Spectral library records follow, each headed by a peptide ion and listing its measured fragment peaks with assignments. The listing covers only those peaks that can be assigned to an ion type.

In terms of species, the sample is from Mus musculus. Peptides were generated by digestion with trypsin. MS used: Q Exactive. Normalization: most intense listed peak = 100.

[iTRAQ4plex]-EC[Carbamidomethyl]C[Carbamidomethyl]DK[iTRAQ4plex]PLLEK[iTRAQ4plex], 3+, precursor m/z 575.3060
145.108,31 [tag ion]
183.149,10 [int PL-CO]
211.144,10 [int PL]
246.157,20 [a1]
274.152,26 [b1]
291.215,77 [y1]
402.247,19 [y2-H2O]
420.258,45 [y2]
434.183,12 [b2]
483.342,8 [int K[iTRAQ4plex]PL]
491.223,59 [b5^2+]
508.342,82 [y6^2+]
533.342,58 [y3]
539.748,11 [b6^2+]
566.219,10 [a3]
594.213,8 [b3]
596.291,24 [b7^2+]
645.871,8 [y8^2+]
646.426,24 [y4]
709.241,100 [b4]
725.469,9 [y5-H2O]
725.887,25 [y9^2+]
743.479,88 [y5]
Conf.: 99%

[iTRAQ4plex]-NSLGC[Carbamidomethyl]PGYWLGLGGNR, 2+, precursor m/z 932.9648
136.076,13 [immonium Y]
145.109,33 [tag ion]
159.092,13 [immonium W]
175.119,46 [y1]
231.156,14 [a1]
259.152,58 [b1]
318.145,30 [int PGY]
318.189,24 [a2]
328.174,18 [b2-H2O]
346.184,71 [b2]
386.178,18 [y4-NH3]
403.205,25 [y4]
431.273,44 [a3]
441.258,18 [b3-H2O]
459.268,33 [b3]
504.223,22 [int PGYW]
516.289,59 [b4]
556.282,13 [y6-NH3]
573.310,38 [y6]
617.307,15 [int PGYWL]
648.326,44 [a5]
676.321,27 [b5]
686.394,25 [y7]
872.474,28 [y8]
1092.558,17 [y10]
1172.587,13 [y11-NH3]
1189.610,100 [y11]
1349.642,15 [b11]
1406.662,35 [y13]
Conf.: 99%